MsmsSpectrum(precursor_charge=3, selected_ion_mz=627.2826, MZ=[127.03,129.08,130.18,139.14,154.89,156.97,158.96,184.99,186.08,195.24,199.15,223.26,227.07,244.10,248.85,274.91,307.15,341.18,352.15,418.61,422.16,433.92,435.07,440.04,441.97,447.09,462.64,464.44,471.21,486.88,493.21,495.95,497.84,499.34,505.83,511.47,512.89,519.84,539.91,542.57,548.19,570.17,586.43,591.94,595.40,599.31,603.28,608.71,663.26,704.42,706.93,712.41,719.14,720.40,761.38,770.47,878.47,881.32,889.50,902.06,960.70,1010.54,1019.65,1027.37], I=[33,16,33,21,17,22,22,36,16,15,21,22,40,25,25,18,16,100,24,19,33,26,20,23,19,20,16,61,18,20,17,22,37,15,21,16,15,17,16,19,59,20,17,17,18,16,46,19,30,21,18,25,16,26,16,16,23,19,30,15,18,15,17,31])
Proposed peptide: GPSPEGSSSSESSPEHPPK - 90%
Modifications: none
Protein match: Serine/arginine repetitive matrix 2 (Srrm2, A0A8I6A2Y2)
Protein positions: 1605-1623
Neutral mass: 1878.826 Da
Labelled peaks:
m/z 127.03: a2
m/z 129.08: y1-H2O
m/z 154.89: b2
m/z 244.10: y2
m/z 341.18: y3
m/z 548.19: y10²⁺
m/z 704.42: y6
m/z 706.93: y14²⁺
m/z 761.38: b16-H2O²⁺
m/z 770.47: b16²⁺
m/z 878.47: y8

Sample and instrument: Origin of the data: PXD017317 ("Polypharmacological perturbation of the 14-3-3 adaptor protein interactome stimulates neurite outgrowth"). Organism(s): Rattus norvegicus. The sample: material: cortical neuron lysate; time: 7 days in vitro; extract: GST-14-3-3 epsilon pull-down. Proteolysis: trypsin. Instrument for these spectra: Orbitrap Fusion. Expect fragment mass errors of up to 0.5 m/z.